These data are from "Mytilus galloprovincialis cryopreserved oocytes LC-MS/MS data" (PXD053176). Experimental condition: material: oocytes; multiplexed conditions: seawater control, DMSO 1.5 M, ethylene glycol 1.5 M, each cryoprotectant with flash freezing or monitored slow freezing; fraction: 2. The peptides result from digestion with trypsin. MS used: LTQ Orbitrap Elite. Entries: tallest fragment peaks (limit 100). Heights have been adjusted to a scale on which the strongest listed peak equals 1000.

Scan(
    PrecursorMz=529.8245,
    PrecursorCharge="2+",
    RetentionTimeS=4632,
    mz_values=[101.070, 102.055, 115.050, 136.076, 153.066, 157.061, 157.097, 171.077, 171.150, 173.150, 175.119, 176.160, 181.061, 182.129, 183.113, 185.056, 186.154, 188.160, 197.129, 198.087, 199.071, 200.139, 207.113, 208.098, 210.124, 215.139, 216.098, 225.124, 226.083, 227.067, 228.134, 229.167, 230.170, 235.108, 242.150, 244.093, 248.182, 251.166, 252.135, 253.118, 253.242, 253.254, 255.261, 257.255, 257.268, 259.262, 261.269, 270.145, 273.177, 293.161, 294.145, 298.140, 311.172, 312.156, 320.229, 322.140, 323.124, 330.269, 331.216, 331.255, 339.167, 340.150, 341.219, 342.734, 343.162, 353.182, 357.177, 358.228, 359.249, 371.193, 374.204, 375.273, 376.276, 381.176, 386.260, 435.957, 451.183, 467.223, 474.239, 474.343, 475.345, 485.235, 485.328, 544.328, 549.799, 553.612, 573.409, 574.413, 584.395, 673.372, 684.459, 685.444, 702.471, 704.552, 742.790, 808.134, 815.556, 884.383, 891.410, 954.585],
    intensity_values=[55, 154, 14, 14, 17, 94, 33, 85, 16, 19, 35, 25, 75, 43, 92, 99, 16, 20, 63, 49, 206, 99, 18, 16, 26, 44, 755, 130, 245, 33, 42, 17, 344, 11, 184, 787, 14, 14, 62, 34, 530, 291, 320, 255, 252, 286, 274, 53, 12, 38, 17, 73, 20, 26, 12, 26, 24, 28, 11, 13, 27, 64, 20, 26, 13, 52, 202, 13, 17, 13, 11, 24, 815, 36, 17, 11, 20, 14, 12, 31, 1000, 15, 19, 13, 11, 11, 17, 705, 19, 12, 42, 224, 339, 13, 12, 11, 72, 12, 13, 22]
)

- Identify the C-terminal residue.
  K = lysine.

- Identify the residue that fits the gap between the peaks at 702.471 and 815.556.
  The residue mass of leucine or isoleucine (L/I) is 113.084, which matches the gap of 113.085.

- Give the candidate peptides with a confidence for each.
  NELQVVK[+229.1629]
Reliability: 98%

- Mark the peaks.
  immonium Q (101.070), immonium E (102.055), internal QV-CO (200.139), a2 (216.098), b2-H2O (226.083), b2-NH3 (227.067), internal QV (228.134), tag ion (230.170), internal LQ (242.150), b2 (244.093), b3-H2O (339.167), b3-NH3 (340.150), internal LQV (341.219), internal ELQ-H2O (353.182), b3 (357.177), y1-NH3 (359.249), internal ELQ (371.193), y1 (376.276), b4-H2O (467.223), y2 (475.345), b4 (485.235), y3 (574.413), y4-H2O (684.459), y4-NH3 (685.444), y4 (702.471), y5 (815.556)

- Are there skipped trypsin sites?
  Zero missed sites.

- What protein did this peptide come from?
  ER membrane protein complex subunit 1 (MGAL_10B057739, A0A8B6GS44), residues 327 to 333 (other genes whose proteins hold it: 1).